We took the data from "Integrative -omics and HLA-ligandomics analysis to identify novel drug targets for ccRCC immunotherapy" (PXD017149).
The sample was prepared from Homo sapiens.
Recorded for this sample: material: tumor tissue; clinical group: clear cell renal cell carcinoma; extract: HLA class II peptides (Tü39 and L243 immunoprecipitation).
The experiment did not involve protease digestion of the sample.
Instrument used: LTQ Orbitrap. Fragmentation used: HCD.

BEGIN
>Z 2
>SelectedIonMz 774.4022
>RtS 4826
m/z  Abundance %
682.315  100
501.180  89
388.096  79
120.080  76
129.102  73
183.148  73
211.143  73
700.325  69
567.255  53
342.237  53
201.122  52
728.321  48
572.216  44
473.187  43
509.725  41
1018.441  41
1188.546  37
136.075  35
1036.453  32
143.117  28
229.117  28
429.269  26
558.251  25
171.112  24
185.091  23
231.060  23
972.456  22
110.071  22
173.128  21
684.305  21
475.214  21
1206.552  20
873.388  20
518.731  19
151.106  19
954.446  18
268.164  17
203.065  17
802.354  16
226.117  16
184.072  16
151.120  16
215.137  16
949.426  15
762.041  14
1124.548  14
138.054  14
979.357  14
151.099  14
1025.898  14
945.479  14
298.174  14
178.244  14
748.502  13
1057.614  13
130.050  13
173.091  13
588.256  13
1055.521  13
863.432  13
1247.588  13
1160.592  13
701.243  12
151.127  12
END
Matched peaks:
110.071,Imm-H
120.080,Imm-F
143.117,a(2)
171.112,b(2)
268.164,b(3)
342.237,y(3)
429.269,y(4)
873.388,b(8)
954.446,b(9)-H2O
972.456,b(9)
1055.521,b(10)-CH4SO
1188.546,b(11)-H2O
1206.552,b(11)
First choice: VAPSFM(+15.99)HSVFSPIL (90%)
Elemental formula: C73H110N16O19S
Theoretical neutral mass: 1546.7854 Da
Mass error: +2.9 ppm
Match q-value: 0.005
From protein: Large neutral amino acids transporter small subunit 4 (SLC43A2, Q8N370)
Neutral mass: 1546.790 Da